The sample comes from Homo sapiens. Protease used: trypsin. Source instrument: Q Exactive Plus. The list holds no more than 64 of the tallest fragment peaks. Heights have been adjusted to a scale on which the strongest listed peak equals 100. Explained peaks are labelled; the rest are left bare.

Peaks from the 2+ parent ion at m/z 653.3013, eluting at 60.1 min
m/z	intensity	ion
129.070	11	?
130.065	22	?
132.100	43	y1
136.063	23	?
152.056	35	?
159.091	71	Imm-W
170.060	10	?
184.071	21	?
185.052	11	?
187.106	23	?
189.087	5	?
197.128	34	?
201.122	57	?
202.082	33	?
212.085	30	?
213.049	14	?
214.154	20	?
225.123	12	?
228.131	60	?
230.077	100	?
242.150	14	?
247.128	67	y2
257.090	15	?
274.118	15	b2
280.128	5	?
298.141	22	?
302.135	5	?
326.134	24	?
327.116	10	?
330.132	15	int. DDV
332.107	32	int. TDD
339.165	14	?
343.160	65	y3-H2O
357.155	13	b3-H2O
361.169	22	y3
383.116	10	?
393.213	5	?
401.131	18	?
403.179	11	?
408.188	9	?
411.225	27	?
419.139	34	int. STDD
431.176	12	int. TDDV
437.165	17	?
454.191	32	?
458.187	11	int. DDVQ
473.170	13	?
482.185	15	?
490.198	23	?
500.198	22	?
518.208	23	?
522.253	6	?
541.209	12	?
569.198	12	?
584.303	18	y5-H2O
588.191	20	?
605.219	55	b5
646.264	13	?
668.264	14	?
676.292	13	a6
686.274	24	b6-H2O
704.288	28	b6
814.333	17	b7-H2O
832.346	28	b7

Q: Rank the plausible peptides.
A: {"WSTDDVQINDI": "very strong"}